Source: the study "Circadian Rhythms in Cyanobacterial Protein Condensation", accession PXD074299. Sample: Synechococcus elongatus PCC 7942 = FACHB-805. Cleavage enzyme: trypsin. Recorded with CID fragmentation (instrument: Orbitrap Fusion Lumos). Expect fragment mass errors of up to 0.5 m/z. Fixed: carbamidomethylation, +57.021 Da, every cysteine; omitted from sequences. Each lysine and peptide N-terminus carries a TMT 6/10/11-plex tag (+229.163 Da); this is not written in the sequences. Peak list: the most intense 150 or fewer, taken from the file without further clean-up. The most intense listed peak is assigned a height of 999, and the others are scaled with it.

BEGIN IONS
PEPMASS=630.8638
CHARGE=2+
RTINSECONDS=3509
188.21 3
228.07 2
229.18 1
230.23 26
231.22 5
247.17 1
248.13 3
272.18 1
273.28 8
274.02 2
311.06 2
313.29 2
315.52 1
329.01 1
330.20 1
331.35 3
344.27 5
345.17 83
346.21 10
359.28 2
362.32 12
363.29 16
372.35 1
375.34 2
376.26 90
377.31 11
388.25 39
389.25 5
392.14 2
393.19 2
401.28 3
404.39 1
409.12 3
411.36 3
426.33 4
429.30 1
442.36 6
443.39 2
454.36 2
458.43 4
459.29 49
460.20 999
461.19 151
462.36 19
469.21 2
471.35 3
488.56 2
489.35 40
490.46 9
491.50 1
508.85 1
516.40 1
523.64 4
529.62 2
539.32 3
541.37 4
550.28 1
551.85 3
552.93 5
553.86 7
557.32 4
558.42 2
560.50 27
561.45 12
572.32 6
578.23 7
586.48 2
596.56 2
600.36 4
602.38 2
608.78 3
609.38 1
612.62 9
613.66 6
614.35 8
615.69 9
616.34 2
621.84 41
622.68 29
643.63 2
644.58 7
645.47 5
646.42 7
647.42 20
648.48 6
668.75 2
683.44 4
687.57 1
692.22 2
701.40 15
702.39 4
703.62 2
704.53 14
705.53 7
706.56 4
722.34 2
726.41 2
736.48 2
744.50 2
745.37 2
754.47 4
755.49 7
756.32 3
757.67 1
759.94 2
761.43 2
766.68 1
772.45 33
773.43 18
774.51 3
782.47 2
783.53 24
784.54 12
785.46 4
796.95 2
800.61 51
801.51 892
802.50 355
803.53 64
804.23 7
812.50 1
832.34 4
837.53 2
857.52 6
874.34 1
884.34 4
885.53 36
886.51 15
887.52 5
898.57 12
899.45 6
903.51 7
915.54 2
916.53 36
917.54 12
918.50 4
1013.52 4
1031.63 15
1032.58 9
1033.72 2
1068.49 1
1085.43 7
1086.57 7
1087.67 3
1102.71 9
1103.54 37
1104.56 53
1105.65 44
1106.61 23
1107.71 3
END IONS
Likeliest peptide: DDPGSAIK
Est. probability: 99%
PTMs: only the fixed ones | Elemental formula: C49[13C]8H95N11[15N]2O18 | Intensity explained: 76% | Bond coverage: 5 of 7 | Protein match: Large ribosomal subunit protein uL10 (rplJ, Q31QK5) | Position in protein: 88-95 | Taxon: Synechococcus elongatus | Precursor neutral mass: 1259.713 Da
Annotation:
  345.17 b1
  376.26 y1
  377.31 y1 isotope
  460.20 b2
  461.19 b2 isotope
  489.35 y2
  490.46 y2 isotope
  560.50 y3
  561.45 y3 isotope
  621.84 parent-H2O 2+
  772.45 b6
  773.43 b6 isotope
  783.53 y6-H2O
  784.54 y6-H2O isotope
  801.51 y6
  802.50 y6 isotope
  885.53 b7
  886.51 b7 isotope
  916.53 y7
  917.54 y7 isotope